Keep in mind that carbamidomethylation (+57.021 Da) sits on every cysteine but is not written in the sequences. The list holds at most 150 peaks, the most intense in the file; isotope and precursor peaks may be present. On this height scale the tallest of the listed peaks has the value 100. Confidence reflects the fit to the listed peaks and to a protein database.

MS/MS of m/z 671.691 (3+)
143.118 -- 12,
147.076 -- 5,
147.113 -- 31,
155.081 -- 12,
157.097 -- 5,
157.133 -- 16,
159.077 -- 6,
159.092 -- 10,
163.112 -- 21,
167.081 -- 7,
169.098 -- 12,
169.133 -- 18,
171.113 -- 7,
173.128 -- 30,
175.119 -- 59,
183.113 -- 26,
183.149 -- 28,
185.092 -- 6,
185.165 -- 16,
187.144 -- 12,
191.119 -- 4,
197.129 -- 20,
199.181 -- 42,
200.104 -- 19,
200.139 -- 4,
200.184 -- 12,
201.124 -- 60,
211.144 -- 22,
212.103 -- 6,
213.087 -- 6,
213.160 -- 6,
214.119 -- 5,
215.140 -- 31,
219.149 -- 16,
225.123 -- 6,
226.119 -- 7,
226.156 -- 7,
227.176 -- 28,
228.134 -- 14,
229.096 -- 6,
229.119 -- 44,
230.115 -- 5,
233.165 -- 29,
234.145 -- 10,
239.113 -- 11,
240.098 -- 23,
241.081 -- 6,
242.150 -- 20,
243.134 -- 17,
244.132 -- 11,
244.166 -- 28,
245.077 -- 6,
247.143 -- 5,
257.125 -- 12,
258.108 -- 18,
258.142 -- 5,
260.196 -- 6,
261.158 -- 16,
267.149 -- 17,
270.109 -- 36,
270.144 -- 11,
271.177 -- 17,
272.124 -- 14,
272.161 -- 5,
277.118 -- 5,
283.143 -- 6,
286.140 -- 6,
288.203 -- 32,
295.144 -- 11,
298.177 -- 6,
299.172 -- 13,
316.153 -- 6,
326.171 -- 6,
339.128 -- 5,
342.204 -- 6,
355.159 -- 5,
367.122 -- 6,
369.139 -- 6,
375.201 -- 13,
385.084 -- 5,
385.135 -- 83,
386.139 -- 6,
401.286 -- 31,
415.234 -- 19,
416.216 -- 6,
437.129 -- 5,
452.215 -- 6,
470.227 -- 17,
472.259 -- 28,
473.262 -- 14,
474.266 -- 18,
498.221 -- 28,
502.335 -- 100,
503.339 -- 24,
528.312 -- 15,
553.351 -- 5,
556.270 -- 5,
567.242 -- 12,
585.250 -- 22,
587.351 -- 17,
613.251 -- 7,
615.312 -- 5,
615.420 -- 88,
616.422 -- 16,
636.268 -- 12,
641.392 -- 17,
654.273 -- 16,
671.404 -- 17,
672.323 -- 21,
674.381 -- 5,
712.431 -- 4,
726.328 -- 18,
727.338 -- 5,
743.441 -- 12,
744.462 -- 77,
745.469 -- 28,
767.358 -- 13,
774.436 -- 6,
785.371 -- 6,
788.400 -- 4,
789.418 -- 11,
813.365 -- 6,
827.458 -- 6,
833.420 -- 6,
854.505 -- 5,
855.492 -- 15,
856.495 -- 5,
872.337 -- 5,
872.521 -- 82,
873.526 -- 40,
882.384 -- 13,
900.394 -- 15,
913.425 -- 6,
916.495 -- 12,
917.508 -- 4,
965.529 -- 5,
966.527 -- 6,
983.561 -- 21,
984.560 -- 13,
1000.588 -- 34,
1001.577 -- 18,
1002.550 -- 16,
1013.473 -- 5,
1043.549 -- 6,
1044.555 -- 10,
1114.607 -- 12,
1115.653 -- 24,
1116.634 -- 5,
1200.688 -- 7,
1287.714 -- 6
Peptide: LDPGDDISSLQQEITILR [firm, 99%]
Monoisotopic mass: 2012.0426 Da
Share of listed intensity explained: 45%
Bonds covered: 15 of 17
Protein match: Mitogen-activated protein kinase kinase kinase kinase 2 (MAP4K2, Q12851)
Protein positions: 49-66
Observed mass: 2012.051 Da
Stretches of unproven order: L1-D2, G4-D5
Interpreted peaks: 175.119: y1, 201.124: a2, 229.119: b2, 270.109: int. DPG, 271.177: y2-NH3, 288.203: y2, 298.177: a3, 316.153: int. DIS, 326.171: b3, 385.135: int. DPGD, 386.139: int. DPGD M+1, 401.286: y3, 416.216: int. SSLQ, 470.227: a5, 498.221: b5, 502.335: y4, 503.339: y4 M+1, 585.250: a6, 613.251: b6, 615.420: y5, 616.422: y5 M+1, 726.328: b7, 727.338: b7 M+1, 744.462: y6, 745.469: y6 M+1, 785.371: a8, 813.365: b8, 854.505: y7-H2O, 855.492: y7-NH3, 856.495: y7-NH3 M+1, 872.521: y7, 873.526: y7 M+1, 882.384: b9-H2O, 900.394: b9, 983.561: y8-NH3, 984.560: y8-NH3 M+1, 1000.588: y8, 1013.473: b10, 1200.688: y10

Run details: This sample is of Homo sapiens origin. Experimental condition: material: cell line; strain: OVCAR3. The protein sample was treated with trypsin for digestion. Frag. method: HCD.